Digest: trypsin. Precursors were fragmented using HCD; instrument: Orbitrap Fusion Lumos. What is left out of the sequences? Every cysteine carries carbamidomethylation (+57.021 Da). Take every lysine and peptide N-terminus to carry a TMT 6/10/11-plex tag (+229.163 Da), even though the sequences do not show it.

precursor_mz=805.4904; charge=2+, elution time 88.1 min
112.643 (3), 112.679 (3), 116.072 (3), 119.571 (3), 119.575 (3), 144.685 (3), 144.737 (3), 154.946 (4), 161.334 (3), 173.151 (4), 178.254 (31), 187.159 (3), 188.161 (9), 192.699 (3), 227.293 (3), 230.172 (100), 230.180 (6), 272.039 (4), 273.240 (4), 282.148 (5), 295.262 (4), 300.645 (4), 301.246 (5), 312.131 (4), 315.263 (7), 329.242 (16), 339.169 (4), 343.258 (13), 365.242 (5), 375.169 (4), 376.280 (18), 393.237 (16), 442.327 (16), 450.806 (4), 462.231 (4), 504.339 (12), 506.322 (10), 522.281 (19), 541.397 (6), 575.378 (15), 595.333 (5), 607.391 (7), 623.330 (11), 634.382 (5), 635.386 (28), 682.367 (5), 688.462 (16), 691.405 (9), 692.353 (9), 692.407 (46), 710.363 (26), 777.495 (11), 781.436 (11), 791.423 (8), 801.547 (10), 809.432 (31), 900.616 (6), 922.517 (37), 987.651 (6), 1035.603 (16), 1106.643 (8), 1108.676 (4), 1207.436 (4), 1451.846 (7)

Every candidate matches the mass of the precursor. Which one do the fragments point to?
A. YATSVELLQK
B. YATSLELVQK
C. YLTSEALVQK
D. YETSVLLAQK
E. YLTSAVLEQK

Result: D, YETSVLLAQK. Matched b and y ions per candidate: 4 for A, 4 for B, 5 for C, 15 for D and 5 for E.

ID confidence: very high, 99%
Labelled peaks:
230.172  intact tag
922.517  b(6)
809.432  b(5)
710.363  b(4)
522.281  b(2)
376.280  y(1)
688.462  y(4)
1035.603  b(7)
393.237  b(1)
575.378  y(3)
504.339  y(2)
781.436  a(5)
623.330  b(3)
801.547  y(5)
692.353  b(4)-H2O
1106.643  b(8)
791.423  b(5)-H2O
900.616  y(6)
987.651  y(7)
595.333  a(3)
682.367  a(4)
365.242  a(1)